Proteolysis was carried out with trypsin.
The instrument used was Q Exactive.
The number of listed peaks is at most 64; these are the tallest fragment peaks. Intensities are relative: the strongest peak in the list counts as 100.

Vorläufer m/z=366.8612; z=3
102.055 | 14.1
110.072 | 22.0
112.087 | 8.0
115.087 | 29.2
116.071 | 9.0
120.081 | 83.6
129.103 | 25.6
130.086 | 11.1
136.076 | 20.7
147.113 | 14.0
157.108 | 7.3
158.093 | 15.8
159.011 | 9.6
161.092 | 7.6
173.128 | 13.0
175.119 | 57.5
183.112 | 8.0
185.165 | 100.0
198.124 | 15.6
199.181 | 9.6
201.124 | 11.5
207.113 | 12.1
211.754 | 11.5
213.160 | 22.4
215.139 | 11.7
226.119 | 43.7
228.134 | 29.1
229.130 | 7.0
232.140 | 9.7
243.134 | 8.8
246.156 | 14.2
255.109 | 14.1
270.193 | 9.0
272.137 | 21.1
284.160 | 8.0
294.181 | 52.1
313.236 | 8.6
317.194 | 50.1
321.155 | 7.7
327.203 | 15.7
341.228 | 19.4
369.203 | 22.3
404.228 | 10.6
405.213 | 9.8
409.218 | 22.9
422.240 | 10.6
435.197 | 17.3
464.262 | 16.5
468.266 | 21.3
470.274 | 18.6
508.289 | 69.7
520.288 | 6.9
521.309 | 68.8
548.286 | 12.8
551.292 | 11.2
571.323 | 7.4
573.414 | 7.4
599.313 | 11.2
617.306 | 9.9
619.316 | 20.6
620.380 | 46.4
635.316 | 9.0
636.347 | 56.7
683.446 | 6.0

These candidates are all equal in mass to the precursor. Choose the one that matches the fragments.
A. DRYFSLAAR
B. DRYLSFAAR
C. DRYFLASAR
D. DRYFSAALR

Option B: DRYLSFAAR. Tally of matched b and y ions: 5 for A, 9 for B, 5 for C and 3 for D.

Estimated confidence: firm, 99%
Explained peaks: 120.081 is imm(F), 175.119 is y1, 317.194 is y3, 272.137 is b2, 136.076 is imm(Y), 435.197 is b3, 464.262 is y4, 158.093 is y1-NH3, 246.156 is y2, 255.109 is b2-NH3, 548.286 is b4, 551.292 is y5, 617.306 is b5-H2O, 635.316 is b5, 112.087 is imm(R-NH3), 157.108 is y1-H2O, 229.130 is y2-NH3, 520.288 is a4